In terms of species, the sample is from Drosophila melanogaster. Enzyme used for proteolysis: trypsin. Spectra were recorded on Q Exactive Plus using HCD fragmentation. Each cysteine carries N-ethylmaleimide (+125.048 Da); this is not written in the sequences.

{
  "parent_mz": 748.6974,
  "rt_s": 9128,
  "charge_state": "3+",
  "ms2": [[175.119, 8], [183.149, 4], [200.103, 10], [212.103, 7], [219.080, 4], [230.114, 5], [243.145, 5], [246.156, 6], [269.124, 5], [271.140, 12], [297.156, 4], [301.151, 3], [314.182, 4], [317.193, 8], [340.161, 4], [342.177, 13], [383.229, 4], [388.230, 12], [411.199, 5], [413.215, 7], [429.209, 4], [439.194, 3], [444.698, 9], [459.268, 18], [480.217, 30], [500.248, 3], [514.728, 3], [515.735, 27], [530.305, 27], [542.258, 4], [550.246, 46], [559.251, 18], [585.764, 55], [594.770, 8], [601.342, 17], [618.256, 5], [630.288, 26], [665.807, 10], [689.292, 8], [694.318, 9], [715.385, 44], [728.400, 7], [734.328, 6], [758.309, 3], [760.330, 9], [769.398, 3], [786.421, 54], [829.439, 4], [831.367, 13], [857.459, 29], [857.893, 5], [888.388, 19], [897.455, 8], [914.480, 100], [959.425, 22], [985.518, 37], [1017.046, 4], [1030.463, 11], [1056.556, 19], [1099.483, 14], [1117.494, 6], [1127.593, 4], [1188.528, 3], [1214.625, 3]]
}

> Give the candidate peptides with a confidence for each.
AAGAAAEM[Oxidation]AAGAASAAAGAANAAAAAAR - secure, 99%

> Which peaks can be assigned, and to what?
175.119: y1, 246.156: y2, 317.193: y3, 388.230: y4, 459.268: y5, 530.305: y6, 601.342: y7, 715.385: y8, 786.421: y9, 857.459: y10, 914.480: y11, 985.518: y12, 1056.556: y13, 1127.593: y14, 1214.625: y15, 200.103: b3, 271.140: b4, 342.177: b5, 413.215: b6, 542.258: b7, 689.292: b8, 760.330: b9, 831.367: b10, 888.388: b11, 959.425: b12, 1030.463: b13, 1117.494: b14, 1188.528: b15, 769.398: y9-NH3, 897.455: y11-NH3, 1099.483: b14-H2O, 243.145: a4, 314.182: a5, 212.103: int. AAS-H2O, 219.080: int. M[Oxidation]A, 230.114: int. AAS, 301.151: int. AASA

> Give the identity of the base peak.
For m/z 914.480, the assignment is y11: the last 11 residues (GAANAAAAAAR), charge 1+.